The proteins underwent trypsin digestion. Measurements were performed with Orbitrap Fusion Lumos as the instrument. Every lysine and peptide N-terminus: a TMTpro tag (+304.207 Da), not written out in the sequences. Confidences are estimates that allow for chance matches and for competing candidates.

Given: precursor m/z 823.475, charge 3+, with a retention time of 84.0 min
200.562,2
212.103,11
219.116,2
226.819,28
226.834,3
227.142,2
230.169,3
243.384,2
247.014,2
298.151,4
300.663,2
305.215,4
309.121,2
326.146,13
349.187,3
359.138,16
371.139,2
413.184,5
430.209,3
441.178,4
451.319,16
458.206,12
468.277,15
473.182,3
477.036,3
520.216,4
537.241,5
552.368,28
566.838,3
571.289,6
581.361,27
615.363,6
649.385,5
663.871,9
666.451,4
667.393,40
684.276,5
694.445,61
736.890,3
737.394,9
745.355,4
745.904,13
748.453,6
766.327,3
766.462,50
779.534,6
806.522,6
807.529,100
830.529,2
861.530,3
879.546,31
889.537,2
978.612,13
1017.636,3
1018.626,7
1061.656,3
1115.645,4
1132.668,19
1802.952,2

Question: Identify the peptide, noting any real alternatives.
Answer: YLLLPNNPNM(+15.99)VIVDTK
Confidence in the match: 0.99

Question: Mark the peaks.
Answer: internal PN at 212.103, cleaved tag at 305.215, internal PNN at 326.146, internal PNM(+15.99) at 359.138, y1 at 451.319, internal PNM(+15.99)V at 458.206, b1 at 468.277, internal NPNM(+15.99) at 473.182, internal PNNPN at 537.241, y2 at 552.368, internal PNM(+15.99)VI at 571.289, b2 at 581.361, y3-H2O at 649.385, a3 at 666.451, y3 at 667.393, internal PNNPNM(+15.99) at 684.276, b3 at 694.445, y4-H2O at 748.453, y4 at 766.462, a4 at 779.534, b4 at 807.529, y5-H2O at 861.530, y5 at 879.546, y6 at 978.612, b6 at 1018.626, y7-CH4SO at 1061.656, b7-NH3 at 1115.645, b7 at 1132.668

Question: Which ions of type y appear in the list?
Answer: y1, y2, y3, y4, y5 and y6.